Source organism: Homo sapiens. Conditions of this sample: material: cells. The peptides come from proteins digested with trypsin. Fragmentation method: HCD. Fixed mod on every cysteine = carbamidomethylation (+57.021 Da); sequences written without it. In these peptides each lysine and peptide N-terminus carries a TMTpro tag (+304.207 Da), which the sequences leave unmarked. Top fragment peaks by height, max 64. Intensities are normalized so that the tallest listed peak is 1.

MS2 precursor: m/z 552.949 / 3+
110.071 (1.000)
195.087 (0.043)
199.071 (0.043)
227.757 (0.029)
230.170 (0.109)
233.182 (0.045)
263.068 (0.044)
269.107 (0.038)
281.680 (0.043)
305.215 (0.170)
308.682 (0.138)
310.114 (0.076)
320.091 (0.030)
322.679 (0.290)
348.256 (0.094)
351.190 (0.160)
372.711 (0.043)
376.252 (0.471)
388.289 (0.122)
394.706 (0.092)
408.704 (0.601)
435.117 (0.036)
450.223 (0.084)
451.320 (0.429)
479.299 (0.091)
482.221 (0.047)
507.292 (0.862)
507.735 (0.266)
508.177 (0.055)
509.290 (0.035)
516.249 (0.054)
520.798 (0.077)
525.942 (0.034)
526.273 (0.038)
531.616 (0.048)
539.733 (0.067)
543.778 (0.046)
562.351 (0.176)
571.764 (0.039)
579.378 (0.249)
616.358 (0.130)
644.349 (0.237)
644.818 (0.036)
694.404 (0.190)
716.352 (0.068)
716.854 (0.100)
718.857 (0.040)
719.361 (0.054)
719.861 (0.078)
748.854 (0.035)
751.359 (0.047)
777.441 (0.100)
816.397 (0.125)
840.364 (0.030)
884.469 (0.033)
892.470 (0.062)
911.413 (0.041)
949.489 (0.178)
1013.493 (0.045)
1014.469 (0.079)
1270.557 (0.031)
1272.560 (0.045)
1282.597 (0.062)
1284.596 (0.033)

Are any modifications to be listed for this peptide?
Yes, the peptide has oxidation on M6.

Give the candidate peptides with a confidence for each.
AMHGDM(ox)DQK (99%)

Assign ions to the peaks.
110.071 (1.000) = H immonium
195.087 (0.043) = int(HG)
199.071 (0.043) = n/a
227.757 (0.029) = n/a
230.170 (0.109) = n/a
233.182 (0.045) = n/a
263.068 (0.044) = int(DM(ox))
269.107 (0.038) = int(MH)
281.680 (0.043) = y2-NH3++
305.215 (0.170) = cleaved tag
308.682 (0.138) = n/a
310.114 (0.076) = int(HGD)
320.091 (0.030) = int(GDM(ox))
322.679 (0.290) = b3++
348.256 (0.094) = a1
351.190 (0.160) = b4++
372.711 (0.043) = n/a
376.252 (0.471) = b1
388.289 (0.122) = n/a
394.706 (0.092) = n/a
408.704 (0.601) = b5++
435.117 (0.036) = int(GDM(ox)D)
450.223 (0.084) = n/a
451.320 (0.429) = y1
479.299 (0.091) = a2
482.221 (0.047) = b6++
507.292 (0.862) = b2
507.735 (0.266) = n/a
508.177 (0.055) = n/a
509.290 (0.035) = n/a
516.249 (0.054) = n/a
520.798 (0.077) = n/a
525.942 (0.034) = n/a
526.273 (0.038) = n/a
531.616 (0.048) = precursor-CH4SO+++
539.733 (0.067) = b7++
543.778 (0.046) = n/a
562.351 (0.176) = y2-NH3
571.764 (0.039) = n/a
579.378 (0.249) = y2
616.358 (0.130) = a3
644.349 (0.237) = b3
644.818 (0.036) = n/a
694.404 (0.190) = y3
716.352 (0.068) = n/a
716.854 (0.100) = n/a
718.857 (0.040) = n/a
719.361 (0.054) = n/a
719.861 (0.078) = n/a
748.854 (0.035) = n/a
751.359 (0.047) = n/a
777.441 (0.100) = y4-CH4SO
816.397 (0.125) = b5
840.364 (0.030) = n/a
884.469 (0.033) = n/a
892.470 (0.062) = y5-CH4SO
911.413 (0.041) = n/a
949.489 (0.178) = y6-CH4SO
1013.493 (0.045) = y6
1014.469 (0.079) = b7-CH4SO
1270.557 (0.031) = n/a
1272.560 (0.045) = n/a
1282.597 (0.062) = n/a
1284.596 (0.033) = n/a

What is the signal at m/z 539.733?
For m/z 539.733, the assignment is b7++: the first 7 residues (AMHGDMD), charge 2+.

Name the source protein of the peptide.
Eukaryotic initiation factor 4A-I (EIF4A1, P60842), residues 301 to 309.

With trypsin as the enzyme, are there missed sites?
Missed cleavages: none.

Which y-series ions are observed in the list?
y1, y2, y3 and y6.